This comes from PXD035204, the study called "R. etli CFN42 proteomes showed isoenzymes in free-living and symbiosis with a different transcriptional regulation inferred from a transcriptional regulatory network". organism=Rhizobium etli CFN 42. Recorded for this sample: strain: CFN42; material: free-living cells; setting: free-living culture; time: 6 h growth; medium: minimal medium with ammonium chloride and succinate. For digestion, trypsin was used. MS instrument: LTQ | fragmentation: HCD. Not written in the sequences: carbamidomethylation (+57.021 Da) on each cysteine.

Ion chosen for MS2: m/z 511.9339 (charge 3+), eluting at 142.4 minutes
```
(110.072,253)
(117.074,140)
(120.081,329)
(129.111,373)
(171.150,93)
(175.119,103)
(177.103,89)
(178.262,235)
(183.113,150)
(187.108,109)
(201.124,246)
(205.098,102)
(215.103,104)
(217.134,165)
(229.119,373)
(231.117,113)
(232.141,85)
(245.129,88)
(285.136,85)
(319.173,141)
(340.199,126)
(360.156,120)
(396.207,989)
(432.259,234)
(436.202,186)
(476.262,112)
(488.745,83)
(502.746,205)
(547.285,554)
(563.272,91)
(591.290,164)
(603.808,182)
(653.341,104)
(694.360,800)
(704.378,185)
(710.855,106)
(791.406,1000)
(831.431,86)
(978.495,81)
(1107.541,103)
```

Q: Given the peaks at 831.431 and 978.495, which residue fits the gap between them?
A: Measured gap 147.064 versus residue mass 147.068: a match to phenylalanine (F).

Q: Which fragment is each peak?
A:
110.072 Imm-H
120.081 Imm-F
201.124 a2
229.119 b2
340.199 y3
563.272 PAWHA internal
603.808 y10²⁺
653.341 y11²⁺
710.855 y12²⁺
831.431 y7
978.495 y8
1107.541 y9

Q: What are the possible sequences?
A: LDVVEFHPAWHAL
Estimated probability: 99%
Other contenders: none